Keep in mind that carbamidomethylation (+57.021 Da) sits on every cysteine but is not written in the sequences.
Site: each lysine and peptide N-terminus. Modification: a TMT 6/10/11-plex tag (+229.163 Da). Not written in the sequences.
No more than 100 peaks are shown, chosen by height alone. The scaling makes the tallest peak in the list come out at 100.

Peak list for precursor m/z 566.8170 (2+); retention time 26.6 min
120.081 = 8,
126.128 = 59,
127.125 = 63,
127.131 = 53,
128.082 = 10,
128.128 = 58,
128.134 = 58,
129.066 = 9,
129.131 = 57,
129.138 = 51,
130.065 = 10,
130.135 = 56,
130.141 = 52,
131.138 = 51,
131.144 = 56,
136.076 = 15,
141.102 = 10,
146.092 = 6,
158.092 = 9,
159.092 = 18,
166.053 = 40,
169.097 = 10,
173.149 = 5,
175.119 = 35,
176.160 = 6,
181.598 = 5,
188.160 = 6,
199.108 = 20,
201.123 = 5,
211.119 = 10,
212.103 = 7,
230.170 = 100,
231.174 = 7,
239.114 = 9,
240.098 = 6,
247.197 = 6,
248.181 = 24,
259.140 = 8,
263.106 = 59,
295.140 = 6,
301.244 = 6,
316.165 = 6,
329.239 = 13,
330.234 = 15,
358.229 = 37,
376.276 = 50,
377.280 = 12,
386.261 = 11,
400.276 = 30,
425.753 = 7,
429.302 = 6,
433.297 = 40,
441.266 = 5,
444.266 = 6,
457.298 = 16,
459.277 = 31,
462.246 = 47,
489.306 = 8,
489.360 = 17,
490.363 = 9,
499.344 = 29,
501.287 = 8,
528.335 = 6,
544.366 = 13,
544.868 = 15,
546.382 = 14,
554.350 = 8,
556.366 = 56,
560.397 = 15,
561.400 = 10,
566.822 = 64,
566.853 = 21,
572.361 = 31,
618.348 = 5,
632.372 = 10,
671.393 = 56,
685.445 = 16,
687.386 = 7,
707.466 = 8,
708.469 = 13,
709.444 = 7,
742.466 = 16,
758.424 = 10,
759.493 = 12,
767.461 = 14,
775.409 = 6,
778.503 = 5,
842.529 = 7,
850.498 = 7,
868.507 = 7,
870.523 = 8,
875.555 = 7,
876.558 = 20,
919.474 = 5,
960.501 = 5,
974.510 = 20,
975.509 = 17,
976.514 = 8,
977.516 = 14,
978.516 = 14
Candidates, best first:
- QVVDWTR: very strong, 98%
Modified residues: only the fixed ones; Monoisotopic mass: 1131.6239 Da; Precursor error: -4.0 ppm; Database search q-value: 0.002; From protein: Connector enhancer of kinase suppressor of ras 3 (Cnksr3, Q5SGD7); Measured neutral mass: 1131.619 Da; Order not shown by the fragments: W5-T6
Assignments: tag reporter (126.128); tag reporter (127.125); tag reporter (127.131); tag reporter (128.128); tag reporter (128.134); tag reporter (129.131); tag reporter (129.138); tag reporter (130.135); tag reporter (130.141); tag reporter (131.138); tag reporter (131.144); y_1-NH3 (158.092); immonium W (159.092); y_1 (175.119); tag ion (230.170); tag ion iso1 (231.174); y_2-NH3 (259.140); a_1 (330.234); b_1 (358.229); a_2 (429.302); b_2 (457.298); y_3 (462.246); b_3 (556.366); precursor^2+ (566.822); b_4 (671.393); y_6 (775.409)

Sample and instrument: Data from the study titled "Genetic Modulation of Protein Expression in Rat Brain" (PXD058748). Taxonomy: Rattus norvegicus. Sample conditions: material: whole brain. The protease here was trypsin. Instrument used: Orbitrap Fusion. Fragmentation used: HCD.